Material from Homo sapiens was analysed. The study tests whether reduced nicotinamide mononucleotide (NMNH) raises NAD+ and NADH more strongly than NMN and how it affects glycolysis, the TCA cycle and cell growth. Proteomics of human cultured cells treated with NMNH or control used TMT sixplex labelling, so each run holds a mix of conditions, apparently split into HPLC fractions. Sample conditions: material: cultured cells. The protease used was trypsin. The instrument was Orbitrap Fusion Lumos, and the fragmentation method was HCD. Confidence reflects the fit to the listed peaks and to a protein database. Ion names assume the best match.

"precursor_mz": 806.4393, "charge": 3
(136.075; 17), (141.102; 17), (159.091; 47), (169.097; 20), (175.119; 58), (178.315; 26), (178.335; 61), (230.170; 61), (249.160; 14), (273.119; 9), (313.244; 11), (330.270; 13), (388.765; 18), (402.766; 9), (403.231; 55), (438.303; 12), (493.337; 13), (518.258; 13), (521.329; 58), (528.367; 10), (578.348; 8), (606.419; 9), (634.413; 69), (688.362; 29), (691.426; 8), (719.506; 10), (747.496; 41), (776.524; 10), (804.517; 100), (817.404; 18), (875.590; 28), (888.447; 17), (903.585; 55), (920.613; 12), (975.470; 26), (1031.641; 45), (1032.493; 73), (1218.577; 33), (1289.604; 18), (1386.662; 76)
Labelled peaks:
136.075	imm. Y
141.102	internal PA-CO
159.091	imm. W
169.097	internal PA
175.119	y1
230.170	tag ion
273.119	y2-NH3
330.270	a1
402.766	b5^2+
403.231	y3
493.337	a2
518.258	y4
521.329	b2
606.419	a3
634.413	b3
688.362	y6
719.506	a4
747.496	b4
776.524	a5
804.517	b5
817.404	y7
875.590	a6
888.447	y8
903.585	b6
975.470	y9
1031.641	b7
1032.493	y10
1218.577	y11
1289.604	y12
1386.662	y13
Proposed peptides:
  K(+229.16)YLLGVQPAWGSAEAVDIDR	highly likely
Mass error: +0.3 ppm
Share of listed intensity explained: 85%
Protein: Mitochondrial-processing peptidase subunit alpha (PMPCA, Q10713)
Neutral mass: 2416.296 Da
Order taken from the database: K1-Y2, A15-V16, I18-D19